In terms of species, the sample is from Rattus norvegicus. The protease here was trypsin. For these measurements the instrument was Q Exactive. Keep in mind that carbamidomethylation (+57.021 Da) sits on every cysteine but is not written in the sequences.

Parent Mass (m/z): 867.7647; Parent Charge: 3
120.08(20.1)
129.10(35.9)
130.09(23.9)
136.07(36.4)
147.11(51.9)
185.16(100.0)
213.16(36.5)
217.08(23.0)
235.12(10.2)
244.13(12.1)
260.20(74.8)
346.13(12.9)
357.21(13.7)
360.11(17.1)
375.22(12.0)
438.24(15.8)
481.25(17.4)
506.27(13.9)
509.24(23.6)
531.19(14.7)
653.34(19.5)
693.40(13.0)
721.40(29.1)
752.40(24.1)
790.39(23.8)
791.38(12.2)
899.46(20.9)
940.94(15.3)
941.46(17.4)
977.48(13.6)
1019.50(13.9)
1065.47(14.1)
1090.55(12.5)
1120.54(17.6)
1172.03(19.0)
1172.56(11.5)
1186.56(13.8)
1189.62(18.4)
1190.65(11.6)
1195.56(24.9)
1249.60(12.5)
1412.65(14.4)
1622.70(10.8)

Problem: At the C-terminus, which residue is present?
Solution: Residue: lysine (K).

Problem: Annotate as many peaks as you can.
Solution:
| m/z | ion |
|---|---|
| 147.11 | y1 |
| 260.20 | y2 |
| 375.22 | y3 |
| 506.27 | y4 |
| 653.34 | y5 |
| 790.39 | y6 |
| 1019.50 | y8 |
| 1120.54 | y9 |
| 1249.60 | y10 |
| 1412.65 | y11 |
| 940.94 | y17^2 |
| 213.16 | b2 |
| 357.21 | b4 |
| 721.40 | b7 |
| 438.24 | b9^2 |
| 1090.55 | b12 |
| 1189.62 | b13 |
| 129.10 | y1-H2O |
| 130.09 | y1-NH3 |
| 1186.56 | y22-NH3^2 |
| 185.16 | a2 |
| 693.40 | a7 |
| 235.12 | internal HP |
| 244.13 | internal VSG |
| 120.08 | immonium F |
| 136.07 | immonium Y |

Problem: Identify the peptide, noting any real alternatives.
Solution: LVSGVQHPGSAGVYETTQHFMDIK
Posterior probability: 99%
Also possible: none

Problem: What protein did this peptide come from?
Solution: Protein ERGIC-53 (Lman1, Q62902), residues 424 to 447.